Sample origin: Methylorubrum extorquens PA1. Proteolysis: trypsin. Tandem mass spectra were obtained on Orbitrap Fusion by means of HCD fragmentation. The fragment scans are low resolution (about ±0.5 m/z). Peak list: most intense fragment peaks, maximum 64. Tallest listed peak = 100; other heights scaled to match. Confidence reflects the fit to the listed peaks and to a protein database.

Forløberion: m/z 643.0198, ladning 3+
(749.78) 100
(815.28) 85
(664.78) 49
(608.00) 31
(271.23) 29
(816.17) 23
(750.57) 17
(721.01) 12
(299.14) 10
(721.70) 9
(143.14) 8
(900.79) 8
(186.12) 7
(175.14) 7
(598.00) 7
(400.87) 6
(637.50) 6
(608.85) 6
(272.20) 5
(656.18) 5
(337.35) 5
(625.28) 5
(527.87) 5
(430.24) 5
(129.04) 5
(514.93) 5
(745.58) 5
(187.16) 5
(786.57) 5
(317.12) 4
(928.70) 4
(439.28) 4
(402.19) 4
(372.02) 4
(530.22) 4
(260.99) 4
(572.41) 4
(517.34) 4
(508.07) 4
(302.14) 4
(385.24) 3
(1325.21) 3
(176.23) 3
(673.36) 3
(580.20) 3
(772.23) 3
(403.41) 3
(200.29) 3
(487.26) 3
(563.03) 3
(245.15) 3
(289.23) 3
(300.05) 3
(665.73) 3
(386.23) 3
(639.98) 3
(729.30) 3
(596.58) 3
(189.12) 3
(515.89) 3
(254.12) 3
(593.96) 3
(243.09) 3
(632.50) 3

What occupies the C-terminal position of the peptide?
The residue is arginine (R).

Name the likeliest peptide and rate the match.
1) AGGIMGILGELDRAGLIDR | 99%

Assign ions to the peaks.
- 749.78: y14++
- 815.28: y15++
- 664.78: y12++
- 608.00: y11++
- 271.23: a4+
- 721.01: y13++
- 299.14: b4+
- 186.12: b3+
- 175.14: y1+
- 400.87: y7++
- 430.24: b5+
- 129.04: b2+
- 514.93: y9++
- 928.70: y18++
- 402.19: a5+
- 385.24: y3-H2O+
- 487.26: b6+

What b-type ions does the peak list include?
b2, b3, b4, b5 and b6.

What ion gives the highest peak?
The ion observed at m/z 749.78 is y14++. It represents the last 14 residues (GILGELDRAGLIDR), charge 2+.

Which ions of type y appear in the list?
y1, y7, y9, y11, y12, y13, y14, y15 and y18.

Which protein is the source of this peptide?
Dihydroxy-acid dehydratase (ilvD, A0AAX3WB59), residues 329 to 347.